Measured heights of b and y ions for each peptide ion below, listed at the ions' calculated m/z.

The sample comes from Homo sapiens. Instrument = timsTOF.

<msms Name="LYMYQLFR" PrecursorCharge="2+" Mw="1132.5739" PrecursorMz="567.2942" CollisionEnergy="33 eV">
<productMz>277.155 322.187 435.271 563.330 726.393 857.434 959.470 1020.497</productMz>
<ab>0.20 0.05 0.66 0.97 0.70 1.00 0.34 0.11</ab>
<label>"b2" "y2" "y3" "y4" "y5" "y6" "b7" "y7"</label>
</msms>

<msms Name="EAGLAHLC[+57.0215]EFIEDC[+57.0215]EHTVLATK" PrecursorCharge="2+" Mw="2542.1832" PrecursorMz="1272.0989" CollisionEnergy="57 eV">
<productMz>579.289 632.398 692.373 769.457 981.446 1058.530 1241.598</productMz>
<ab>0.40 1.00 0.40 0.78 0.51 1.00 0.83</ab>
<label>"b6" "y6" "b7" "y7" "b9" "y9" "b11"</label>
</msms>

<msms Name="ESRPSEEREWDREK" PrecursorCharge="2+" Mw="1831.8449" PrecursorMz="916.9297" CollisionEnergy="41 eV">
<productMz>432.257 733.363 862.405 1018.506 1100.497 1401.603</productMz>
<ab>1.00 0.70 0.48 0.44 0.21 0.10</ab>
<label>"y3" "y5" "y6" "y7" "b9" "b11"</label>
</msms>

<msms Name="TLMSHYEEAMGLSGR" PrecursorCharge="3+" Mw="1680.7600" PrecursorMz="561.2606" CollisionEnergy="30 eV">
<productMz>319.172 431.692 432.257 489.278 556.756 570.270 620.318 625.285 668.801 691.356 733.334 734.321 820.398 862.376 949.441 991.419 1062.456 1112.504 1193.497</productMz>
<ab>0.30 0.64 0.86 0.84 0.54 0.57 0.37 1.00 0.54 0.49 0.24 0.52 0.29 0.35 0.24 0.35 0.44 0.15 0.21</ab>
<label>"y3" "b7^2" "y4" "y5" "y10^2" "b5" "y6" "y11^2" "y12^2" "y7" "b6" "y13^2" "y8" "b7" "y9" "b8" "b9" "y10" "b10"</label>
</msms>

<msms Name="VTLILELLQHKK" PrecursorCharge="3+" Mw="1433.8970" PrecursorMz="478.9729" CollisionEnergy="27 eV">
<productMz>412.267 427.292 504.814 540.325 561.356 617.898 653.409 668.422 669.418 766.493 782.502 895.536 1008.620 1121.704</productMz>
<ab>0.48 0.42 0.70 0.37 0.69 0.84 0.22 0.84 0.52 1.00 0.12 0.49 0.58 0.40</ab>
<label>"y3" "b4" "y8^2" "y4" "y9^2" "y10^2" "y5" "y11^2" "b6" "y6" "b7" "y7" "y8" "y9"</label>
</msms>

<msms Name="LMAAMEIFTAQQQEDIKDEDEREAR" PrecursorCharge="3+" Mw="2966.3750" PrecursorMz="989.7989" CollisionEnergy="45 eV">
<productMz>245.132 246.156 316.169 387.206 452.710 518.247 647.289 660.342 760.373 816.877 904.412 907.442 944.935 980.454 1008.489 1019.439 1030.978 1104.512 1161.054 1225.575 1291.095 1326.614 1362.132</productMz>
<ab>0.50 0.43 0.34 0.63 0.88 0.66 0.25 0.34 0.24 0.36 1.00 0.39 0.59 0.76 0.24 0.24 0.46 0.46 0.71 0.67 0.46 0.34 0.44</ab>
<label>"b2" "y2" "b3" "b4" "y7^2" "b5" "b6" "y5" "b7" "y13^2" "y7" "b8" "y15^2" "y16^2" "b9" "y8" "y17^2" "y18^2" "y19^2" "y20^2" "y21^2" "y22^2" "y23^2"</label>
</msms>

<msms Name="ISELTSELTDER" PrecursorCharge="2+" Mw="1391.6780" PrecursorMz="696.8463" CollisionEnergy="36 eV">
<productMz>304.162 330.166 633.320 762.363 849.395 950.443 1192.569 1279.601</productMz>
<ab>1.00 0.87 0.84 0.21 0.60 0.50 0.61 0.38</ab>
<label>"y2" "b3" "y5" "y6" "y7" "y8" "y10" "y11"</label>
</msms>

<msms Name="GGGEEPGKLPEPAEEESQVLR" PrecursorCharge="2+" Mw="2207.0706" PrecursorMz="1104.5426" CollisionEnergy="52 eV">
<productMz>712.326 825.410 922.463 1051.505 1157.580 1383.675</productMz>
<ab>0.88 0.99 1.00 0.74 0.53 0.24</ab>
<label>"b8" "b9" "b10" "b11" "y10" "y12"</label>
</msms>

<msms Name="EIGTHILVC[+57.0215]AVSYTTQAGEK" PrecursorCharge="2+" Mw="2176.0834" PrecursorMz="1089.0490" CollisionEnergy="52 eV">
<productMz>538.262 633.320 764.430 863.499 1023.529 1094.566 1314.599</productMz>
<ab>0.74 0.52 1.00 0.29 0.22 0.20 0.45</ab>
<label>"b5" "y6" "b7" "b8" "b9" "b10" "y12"</label>
</msms>

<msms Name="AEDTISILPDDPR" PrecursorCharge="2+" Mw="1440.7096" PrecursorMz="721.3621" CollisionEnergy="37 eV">
<productMz>272.172 316.114 387.199 417.162 502.226 530.246 599.278 617.278 712.362 730.362 825.446 912.479 1025.563 1126.610 1241.637</productMz>
<ab>0.80 0.27 0.38 0.36 0.31 0.21 0.72 0.24 0.76 0.20 0.45 1.00 0.34 0.15 0.24</ab>
<label>"y2" "b3" "y3" "b4" "y4" "b5" "y5" "b6" "y6" "b7" "y7" "y8" "y9" "y10" "y11"</label>
</msms>